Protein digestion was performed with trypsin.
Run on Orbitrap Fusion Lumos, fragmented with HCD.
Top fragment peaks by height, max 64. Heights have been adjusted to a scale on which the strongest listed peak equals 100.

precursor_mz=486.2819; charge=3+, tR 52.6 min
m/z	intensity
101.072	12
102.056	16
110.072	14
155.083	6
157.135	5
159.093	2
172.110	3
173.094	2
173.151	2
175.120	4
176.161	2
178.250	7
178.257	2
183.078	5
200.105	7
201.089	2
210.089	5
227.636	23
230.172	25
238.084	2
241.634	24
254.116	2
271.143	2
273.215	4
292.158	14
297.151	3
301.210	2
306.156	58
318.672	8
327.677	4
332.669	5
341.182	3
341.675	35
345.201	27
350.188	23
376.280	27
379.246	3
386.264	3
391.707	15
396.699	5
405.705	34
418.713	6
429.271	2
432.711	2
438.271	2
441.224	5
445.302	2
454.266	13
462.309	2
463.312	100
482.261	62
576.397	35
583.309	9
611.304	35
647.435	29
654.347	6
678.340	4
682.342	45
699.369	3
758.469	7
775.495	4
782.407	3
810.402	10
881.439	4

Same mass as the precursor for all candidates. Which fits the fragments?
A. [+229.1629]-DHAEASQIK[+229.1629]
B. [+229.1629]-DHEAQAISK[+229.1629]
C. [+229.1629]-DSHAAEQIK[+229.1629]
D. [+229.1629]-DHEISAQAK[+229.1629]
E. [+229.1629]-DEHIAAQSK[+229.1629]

(B)
Matching b and y ions: 7 for A, 16 for B, 2 for C, 6 for D and 5 for E.

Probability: 99%
What each peak is: {"101.072": "Imm-Q", "102.056": "Imm-E", "110.072": "Imm-H", "172.110": "AQ-CO internal", "173.094": "EA-CO internal", "183.078": "EA-H2O internal", "200.105": "AQ internal", "201.089": "EA internal", "230.172": "intact tag", "241.634": "b2^2", "271.143": "AQA internal", "297.151": "b3-H2O^2", "306.156": "b3^2", "332.669": "b4-H2O^2", "341.675": "b4^2", "345.201": "b1", "376.280": "y1", "379.246": "y5-H2O^2", "396.699": "b5-H2O^2", "405.705": "b5^2", "432.711": "b6-NH3^2", "441.224": "b6^2", "445.302": "y2-H2O", "454.266": "a2", "463.312": "y2", "482.261": "b2", "576.397": "y3", "583.309": "a3", "611.304": "b3", "647.435": "y4", "654.347": "a4", "682.342": "b4", "758.469": "y5-NH3", "775.495": "y5", "782.407": "a5", "810.402": "b5", "881.439": "b6"}